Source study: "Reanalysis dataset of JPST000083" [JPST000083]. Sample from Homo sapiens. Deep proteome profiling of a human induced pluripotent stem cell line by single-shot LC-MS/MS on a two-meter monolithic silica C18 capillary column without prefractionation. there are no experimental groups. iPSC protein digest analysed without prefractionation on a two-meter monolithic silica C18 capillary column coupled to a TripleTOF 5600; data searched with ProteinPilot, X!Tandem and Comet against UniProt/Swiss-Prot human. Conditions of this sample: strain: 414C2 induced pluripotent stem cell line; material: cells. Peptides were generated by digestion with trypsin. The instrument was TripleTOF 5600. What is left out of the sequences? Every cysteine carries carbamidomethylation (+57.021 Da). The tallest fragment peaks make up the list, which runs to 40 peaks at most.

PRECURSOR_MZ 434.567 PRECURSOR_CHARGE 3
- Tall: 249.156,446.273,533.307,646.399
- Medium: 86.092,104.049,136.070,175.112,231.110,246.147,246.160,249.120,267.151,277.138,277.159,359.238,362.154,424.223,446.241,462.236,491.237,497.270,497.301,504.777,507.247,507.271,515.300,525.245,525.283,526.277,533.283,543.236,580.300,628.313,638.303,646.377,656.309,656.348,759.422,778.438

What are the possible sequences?
YIFTMLSSLAR (confidence 99%)

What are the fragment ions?
533.307 is y5; 446.273 is y4; 249.156 is a2; 646.399 is y6; 638.303 is b5-H2O; 359.238 is y3; 656.309 is b5; 277.159 is b2; 424.223 is b3; 246.160 is y2; 267.151 is y5++; 628.313 is a5; 759.422 is y7-H2O; 515.300 is y5-H2O